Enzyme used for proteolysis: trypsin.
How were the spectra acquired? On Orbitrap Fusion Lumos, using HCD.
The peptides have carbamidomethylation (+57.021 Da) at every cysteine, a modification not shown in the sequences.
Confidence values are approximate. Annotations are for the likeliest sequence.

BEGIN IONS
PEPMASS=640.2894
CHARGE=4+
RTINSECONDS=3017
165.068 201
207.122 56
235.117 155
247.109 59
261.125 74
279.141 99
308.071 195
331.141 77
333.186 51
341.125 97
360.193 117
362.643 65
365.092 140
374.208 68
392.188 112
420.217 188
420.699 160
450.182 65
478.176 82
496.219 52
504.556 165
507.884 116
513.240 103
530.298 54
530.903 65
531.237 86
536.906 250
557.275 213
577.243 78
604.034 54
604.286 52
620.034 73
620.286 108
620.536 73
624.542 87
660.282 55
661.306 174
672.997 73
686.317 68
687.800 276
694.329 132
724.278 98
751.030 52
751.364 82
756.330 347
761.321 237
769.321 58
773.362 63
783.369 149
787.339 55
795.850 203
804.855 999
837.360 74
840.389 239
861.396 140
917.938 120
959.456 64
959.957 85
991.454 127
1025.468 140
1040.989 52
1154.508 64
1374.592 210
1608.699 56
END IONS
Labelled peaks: y3 333.186, y4 420.217, y5 557.275, y5 2+ 279.141, y6 686.317, y7 783.369, y7 2+ 392.188, y8 840.389, y8 2+ 420.699, y10 1025.468, y10 2+ 513.240, y11 1154.508, y13 1374.592, y13 2+ 687.800, y14 2+ 756.330, y14 3+ 504.556, y15 1608.699, y15 2+ 804.855, y15 3+ 536.906, y16 2+ 861.396, y17 2+ 917.938, y18 2+ 991.454, y18 3+ 661.306, y19 2+ 1040.989, y19 3+ 694.329, y21 3+ 751.030, b2 308.071, b3 365.092, b4 478.176, b5 577.243, b6 724.278, b7 837.360, b14 2+ 795.850, y18-CH4SO 2+ 959.456, b6-CH4SO 660.282, b7-CH4SO 773.362, a4 450.182, int PH-CO 207.122, int PH 235.117, int VM[Oxidation] 247.109, int M[Oxidation]L 261.125, int CGL 331.141, int LVM[Oxidation] 360.193, int M[Oxidation]LL 374.208, y21 3+ M+1 751.364, y18-CH4SO 2+ M+1 959.957
Shortlist:
#1 M[Oxidation]CGLVM[Oxidation]LLPHGYEGQGPEHSSAR: very high, 99%
Elemental formula: C107H168N32O35S3 | Intensity explained: 80% | Neutral mass: 2557.128 Da | Residues whose order the peaks leave open: M1-C2, G11-Y12, S21-R23